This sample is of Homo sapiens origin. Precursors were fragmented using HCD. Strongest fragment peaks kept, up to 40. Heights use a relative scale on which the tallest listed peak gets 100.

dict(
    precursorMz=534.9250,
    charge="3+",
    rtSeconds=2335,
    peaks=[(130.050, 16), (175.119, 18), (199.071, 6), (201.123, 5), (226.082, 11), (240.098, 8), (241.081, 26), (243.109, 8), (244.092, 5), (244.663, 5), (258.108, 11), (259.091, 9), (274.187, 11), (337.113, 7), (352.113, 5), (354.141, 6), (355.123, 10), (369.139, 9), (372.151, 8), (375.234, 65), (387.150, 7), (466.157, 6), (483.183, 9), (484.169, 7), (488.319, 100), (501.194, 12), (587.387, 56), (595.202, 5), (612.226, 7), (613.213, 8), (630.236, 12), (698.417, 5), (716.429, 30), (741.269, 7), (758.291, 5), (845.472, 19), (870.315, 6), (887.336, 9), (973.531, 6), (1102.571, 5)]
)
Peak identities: b1 (130.050), y1 (175.119), internal-TV (201.123), internal-EN-H2O (226.082), internal-QE-H2O (240.098), b2-H2O (241.081), internal-NQ (243.109), internal-EN (244.092), y4(2+) (244.663), internal-QE (258.108), b2 (259.091), y2 (274.187), internal-ENQ-H2O (354.141), b3-H2O (355.123), internal-EQE-H2O (369.139), internal-ENQ (372.151), y3 (375.234), internal-EQE (387.150), b4-H2O (483.183), b4-NH3 (484.169), y4 (488.319), b4 (501.194), y5 (587.387), b5-H2O (612.226), b5-NH3 (613.213), b5 (630.236), y6-H2O (698.417), y6 (716.429), b6-NH3 (741.269), b6 (758.291), y7 (845.472), b7-NH3 (870.315), b7 (887.336), y8 (973.531), y9 (1102.571)
Best hit: [+42.0106]-SENQEQEEVITVR (confident)
Chemical formula: C65H107N19O28; Calculated monoisotopic mass: 1601.7533 Da; Precursor mass error: -0.1 ppm; Backbone bonds with an ion: 11 of 12; Protein match: Sorting nexin-11 (SNX11, Q9Y5W9); Location: 8-20; Precursor neutral mass: 1601.753 Da